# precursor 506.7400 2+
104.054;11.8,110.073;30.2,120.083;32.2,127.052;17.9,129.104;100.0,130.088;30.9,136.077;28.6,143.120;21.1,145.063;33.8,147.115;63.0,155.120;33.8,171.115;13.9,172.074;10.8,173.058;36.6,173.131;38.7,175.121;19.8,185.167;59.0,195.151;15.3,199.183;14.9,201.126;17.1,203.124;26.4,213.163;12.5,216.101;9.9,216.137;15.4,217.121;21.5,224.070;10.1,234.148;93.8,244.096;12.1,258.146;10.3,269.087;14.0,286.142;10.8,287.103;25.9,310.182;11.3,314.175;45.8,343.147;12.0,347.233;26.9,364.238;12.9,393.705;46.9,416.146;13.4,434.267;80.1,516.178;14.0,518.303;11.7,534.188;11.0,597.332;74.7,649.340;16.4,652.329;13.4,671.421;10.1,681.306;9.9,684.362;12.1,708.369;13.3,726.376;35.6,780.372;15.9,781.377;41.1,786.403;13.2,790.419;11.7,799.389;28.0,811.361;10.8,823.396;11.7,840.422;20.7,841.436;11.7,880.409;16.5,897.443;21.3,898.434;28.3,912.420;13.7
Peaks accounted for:
  147.115 y1
  234.148 y2
  347.233 y3
  434.267 y4
  597.332 y5
  726.376 y6
  840.422 y7
  897.443 y8
  173.058 b2
  287.103 b3
  416.146 b4
  129.104 y1-H2O
  130.088 y1-NH3
  216.137 y2-H2O
  217.121 y2-NH3
  708.369 y6-H2O
  823.396 y7-NH3
  880.409 y8-NH3
  145.063 a2
  172.074 internal GN
  173.131 internal SL-CO
  201.126 internal SL
  216.101 internal NE-CO
  244.096 internal NE
  136.077 Imm-Y
Match: N[+0.9840]GNEYSLSK
Assignment confidence: 98%
PTMs: deamidation on N1
Molecular formula: C42H65N11O18
Monoisotopic mass: 1011.4509 Da
Mass error: +14.3 ppm
Matched intensity: 53%
Measured neutral mass: 1011.465 Da

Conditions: Experimental condition: material: bacterial cells; medium: meat simulation medium; time: exponential growth phase. The peptides result from digestion with trypsin. MS instrument: Q Exactive HF-X | fragmentation: HCD.